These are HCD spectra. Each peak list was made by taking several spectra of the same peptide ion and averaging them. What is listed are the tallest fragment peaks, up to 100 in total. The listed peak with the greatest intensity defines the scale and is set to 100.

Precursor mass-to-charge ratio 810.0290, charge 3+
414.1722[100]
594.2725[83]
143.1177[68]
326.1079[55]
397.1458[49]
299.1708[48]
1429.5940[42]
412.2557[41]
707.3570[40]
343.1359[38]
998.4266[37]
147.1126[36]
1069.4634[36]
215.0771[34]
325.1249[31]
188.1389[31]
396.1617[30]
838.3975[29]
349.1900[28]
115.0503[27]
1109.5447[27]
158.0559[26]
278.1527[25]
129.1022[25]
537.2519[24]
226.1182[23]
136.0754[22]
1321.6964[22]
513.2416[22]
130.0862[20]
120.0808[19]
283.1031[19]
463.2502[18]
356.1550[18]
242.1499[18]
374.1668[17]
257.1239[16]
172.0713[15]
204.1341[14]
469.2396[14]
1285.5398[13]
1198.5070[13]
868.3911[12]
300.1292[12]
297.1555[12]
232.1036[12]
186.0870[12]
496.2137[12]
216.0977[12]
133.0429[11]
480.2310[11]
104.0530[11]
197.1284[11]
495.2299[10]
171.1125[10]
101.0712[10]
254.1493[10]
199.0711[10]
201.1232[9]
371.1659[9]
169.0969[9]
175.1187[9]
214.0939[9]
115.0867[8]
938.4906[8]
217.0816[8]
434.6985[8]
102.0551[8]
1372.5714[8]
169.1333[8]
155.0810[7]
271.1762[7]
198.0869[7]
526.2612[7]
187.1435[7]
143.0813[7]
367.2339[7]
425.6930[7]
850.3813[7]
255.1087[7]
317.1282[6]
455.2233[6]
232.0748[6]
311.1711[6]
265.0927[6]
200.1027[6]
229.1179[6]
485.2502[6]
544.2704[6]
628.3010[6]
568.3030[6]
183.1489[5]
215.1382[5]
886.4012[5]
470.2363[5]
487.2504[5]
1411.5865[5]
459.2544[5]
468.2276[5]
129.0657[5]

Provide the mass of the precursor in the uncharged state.
Using (m/z − 1.00728) × 3, the mass is 2427.065 Da.

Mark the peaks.
147.1126 y1 +K, 278.1527 y2 +M, 349.1900 y3 +A, 480.2310 y4 +M, 537.2519 y5 +G, 594.2725 y6 +G, 707.3570 y7 +L, 838.3975 y8 +M, 998.4266 y9 +C[Carbamidomethyl], 1069.4634 y10 +A, 1198.5070 y11 +E, 1285.5398 y12 +S, 1372.5714 y13 +S, 1429.5940 y14 +G, 158.0559 b1 +[Carbamyl]-N, 215.0771 b2 +G, 343.1359 b3 +Q, 414.1722 b4 +A, 513.2416 b5 +V, 886.4012 b9, 129.1022 y1-H2O, 130.0862 y1-NH3, 232.1036 y4-NH3++, 1411.5865 y14-H2O, 325.1249 b3-H2O, 326.1079 b3-NH3, 396.1617 b4-H2O, 397.1458 b4-NH3, 495.2299 b5-H2O, 496.2137 b5-NH3, 868.3911 b9-H2O, 485.2502 a5, 115.0503 internal-GG, 143.1177 internal-AV-CO, 171.1125 internal-AV, 186.0870 internal-GQ, 187.1435 internal-TI-CO, 197.1284 internal-TI-H2O, 198.0869 internal-TN-H2O, 199.0711 internal-SE-H2O, 200.1027 internal-QA, 215.1382 internal-TI, 216.0977 internal-TN, 217.0816 internal-SE, 232.0748 internal-AC[Carbamidomethyl], 257.1239 internal-GQA, 299.1708 internal-QAV, 317.1282 internal-GGMA, 374.1668 internal-GTNT, 101.0712 imm. Q, 102.0551 imm. E, 104.0530 imm. M, 133.0429 imm. C(cam)

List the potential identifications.
[Carbamyl]-NGQAVGTNTIGSSEAC[Carbamidomethyl]MLGGMAMK, probability 99%